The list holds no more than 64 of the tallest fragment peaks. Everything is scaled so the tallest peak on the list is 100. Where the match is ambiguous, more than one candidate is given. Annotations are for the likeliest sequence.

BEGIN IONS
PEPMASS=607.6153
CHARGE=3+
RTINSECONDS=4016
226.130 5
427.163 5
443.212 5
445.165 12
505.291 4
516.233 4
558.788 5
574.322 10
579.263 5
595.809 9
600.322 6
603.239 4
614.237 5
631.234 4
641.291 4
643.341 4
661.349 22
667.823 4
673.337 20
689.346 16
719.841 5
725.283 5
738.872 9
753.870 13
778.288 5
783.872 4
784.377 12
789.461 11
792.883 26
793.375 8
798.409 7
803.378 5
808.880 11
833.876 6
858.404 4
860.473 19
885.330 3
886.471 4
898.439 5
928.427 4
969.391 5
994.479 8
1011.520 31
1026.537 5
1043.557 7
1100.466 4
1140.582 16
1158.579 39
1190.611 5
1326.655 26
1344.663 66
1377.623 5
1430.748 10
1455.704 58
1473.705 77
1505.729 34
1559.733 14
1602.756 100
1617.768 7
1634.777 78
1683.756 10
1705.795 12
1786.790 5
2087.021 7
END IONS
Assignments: 574.32 -> y5 | 661.35 -> y6 +S | 789.46 -> y7 +K | 1043.56 -> y9 +H[+15.9949]T | 1190.61 -> y10 +F | 595.81 -> y10^2+ | 1505.73 -> y12 +EW | 1634.78 -> y13 +E | 1705.80 -> y14 +A | 445.17 -> b4 | 631.23 -> b5 +W | 643.34 -> y6-H2O | 1026.54 -> y9-NH3 | 1617.77 -> y13-NH3 | 808.88 -> y13-H2O^2+ | 603.24 -> a5
Top candidate: DAEEWFH[+15.9949]TKSAELNK
Chance of being right: 70%
Next best: other - 30%
Measured neutral mass: 1819.824 Da

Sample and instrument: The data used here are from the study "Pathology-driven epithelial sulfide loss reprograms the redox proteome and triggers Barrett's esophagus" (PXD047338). In terms of species, the sample is from Homo sapiens. Sample conditions: material: esophageal biopsy. Proteins were cut into peptides with trypsin. Recorded on timsTOF Pro 2.